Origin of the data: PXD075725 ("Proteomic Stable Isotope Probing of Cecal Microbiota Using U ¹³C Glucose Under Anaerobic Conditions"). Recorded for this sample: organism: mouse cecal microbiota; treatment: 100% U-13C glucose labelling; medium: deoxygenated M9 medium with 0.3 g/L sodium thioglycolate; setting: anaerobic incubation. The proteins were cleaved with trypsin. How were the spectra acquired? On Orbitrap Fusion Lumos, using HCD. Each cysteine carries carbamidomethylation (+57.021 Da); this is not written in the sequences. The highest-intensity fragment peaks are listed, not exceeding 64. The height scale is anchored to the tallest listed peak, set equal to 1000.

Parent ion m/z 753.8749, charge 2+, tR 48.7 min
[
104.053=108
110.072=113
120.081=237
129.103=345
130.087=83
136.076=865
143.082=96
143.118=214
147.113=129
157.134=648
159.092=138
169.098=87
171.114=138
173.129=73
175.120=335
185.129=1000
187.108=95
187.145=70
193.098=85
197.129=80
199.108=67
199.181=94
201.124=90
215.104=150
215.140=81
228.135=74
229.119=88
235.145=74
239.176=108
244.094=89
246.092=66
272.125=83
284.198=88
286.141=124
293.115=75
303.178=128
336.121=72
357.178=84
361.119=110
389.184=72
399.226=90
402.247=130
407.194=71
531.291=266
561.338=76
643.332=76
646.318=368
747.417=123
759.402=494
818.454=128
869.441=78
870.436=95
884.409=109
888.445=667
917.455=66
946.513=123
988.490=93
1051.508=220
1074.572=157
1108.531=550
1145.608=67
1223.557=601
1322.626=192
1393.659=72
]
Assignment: IAVDGYELDEVQR - very strong
PTMs: none; Formula: C65H103N17O24; Precursor mass error: -0.6 ppm; Intensity explained: 69%; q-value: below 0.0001; Residues whose order the peaks leave open: none
Fragment matches:
[
104.053=108 [?]
110.072=113 [?]
120.081=237 [?]
129.103=345 [?]
130.087=83 [?]
136.076=865 [imm(Y)]
143.082=96 [?]
143.118=214 [int AV-CO]
147.113=129 [?]
157.134=648 [a2]
159.092=138 [?]
169.098=87 [?]
171.114=138 [int AV]
173.129=73 [?]
175.120=335 [y1]
185.129=1000 [b2]
187.108=95 [int VD-CO]
187.145=70 [?]
193.098=85 [?]
197.129=80 [?]
199.108=67 [?]
199.181=94 [?]
201.124=90 [int LD-CO]
215.104=150 [int VD]
215.140=81 [?]
228.135=74 [int VQ]
229.119=88 [int LD]
235.145=74 [?]
239.176=108 [?]
244.094=89 [?]
246.092=66 [?]
272.125=83 [int VDG]
284.198=88 [b3]
286.141=124 [int AVD]
293.115=75 [int YE]
303.178=128 [y2]
336.121=72 [int DGY]
357.178=84 [int EVQ]
361.119=110 [?]
389.184=72 [?]
399.226=90 [b4]
402.247=130 [y3]
407.194=71 [?]
531.291=266 [y4]
561.338=76 [?]
643.332=76 [?]
646.318=368 [y5]
747.417=123 [?]
759.402=494 [y6]
818.454=128 [?]
869.441=78 [?]
870.436=95 [y7-H2O]
884.409=109 [?]
888.445=667 [y7]
917.455=66 [?]
946.513=123 [?]
988.490=93 [?]
1051.508=220 [y8]
1074.572=157 [?]
1108.531=550 [y9]
1145.608=67 [?]
1223.557=601 [y10]
1322.626=192 [y11]
1393.659=72 [y12]
]
Apparently also in the isolation window: MNDAGAQAWATLTR, charge 2, m/z 753.36; its peaks: b2 at 246.092, b3 at 361.119, y5 at 561.338, y6 at 747.417, y7 at 818.454, y8 at 946.513, y10 at 1074.572, y11 at 1145.608